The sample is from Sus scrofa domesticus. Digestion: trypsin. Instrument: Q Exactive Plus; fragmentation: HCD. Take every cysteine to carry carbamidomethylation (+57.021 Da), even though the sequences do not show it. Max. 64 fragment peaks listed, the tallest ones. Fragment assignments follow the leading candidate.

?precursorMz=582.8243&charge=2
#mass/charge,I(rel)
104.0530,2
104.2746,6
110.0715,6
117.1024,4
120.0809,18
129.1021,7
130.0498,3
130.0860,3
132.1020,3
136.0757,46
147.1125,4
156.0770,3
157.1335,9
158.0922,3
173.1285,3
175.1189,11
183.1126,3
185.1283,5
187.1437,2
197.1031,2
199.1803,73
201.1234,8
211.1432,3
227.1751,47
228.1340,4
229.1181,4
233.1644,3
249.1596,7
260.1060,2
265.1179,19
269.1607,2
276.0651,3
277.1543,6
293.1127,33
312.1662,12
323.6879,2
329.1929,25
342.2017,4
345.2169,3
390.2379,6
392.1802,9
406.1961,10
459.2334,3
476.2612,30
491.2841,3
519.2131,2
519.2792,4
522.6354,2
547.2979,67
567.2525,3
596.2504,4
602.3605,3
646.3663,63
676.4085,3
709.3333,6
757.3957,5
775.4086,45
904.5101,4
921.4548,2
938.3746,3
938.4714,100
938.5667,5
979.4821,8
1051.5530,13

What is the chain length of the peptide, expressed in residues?
10 amino acid residues.

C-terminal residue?
Arginine, symbol R.

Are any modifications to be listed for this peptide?
Negative.

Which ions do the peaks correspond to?
imm F = 120.08 | imm Y = 136.08 | y1-NH3 = 158.09 | y1 = 175.12 | a2 = 199.18 | int. EV-CO = 201.12 | b2 = 227.18 | int. EV = 229.12 | int. LY-CO = 249.16 | int. YE-CO = 265.12 | int. LY = 277.15 | int. YE = 293.11 | y3-NH3 = 312.17 | y6++ = 323.69 | y3 = 329.19 | b3 = 390.24 | int. YEV = 392.18 | int. LYE = 406.20 | y4-NH3 = 459.23 | y4 = 476.26 | a4 = 491.28 | b4 = 519.28 | y5 = 547.30 | y6 = 646.37 | y7-H2O = 757.40 | y7 = 775.41 | y8 = 938.47 | y9 = 1051.55

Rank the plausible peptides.
  ILYEVAFPGR: 99%

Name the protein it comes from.
Modulator of VRAC current 1 (A0A4X1UQW1), residues 184 to 193; the same sequence is also encoded elsewhere (other genes: 3).

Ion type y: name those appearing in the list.
y1, y3, y4, y5, y6, y7, y8 and y9.

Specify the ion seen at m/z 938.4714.
m/z: 938.4714 | Ion: y8 | Description: the last 8 residues (YEVAFPGR), charge 1+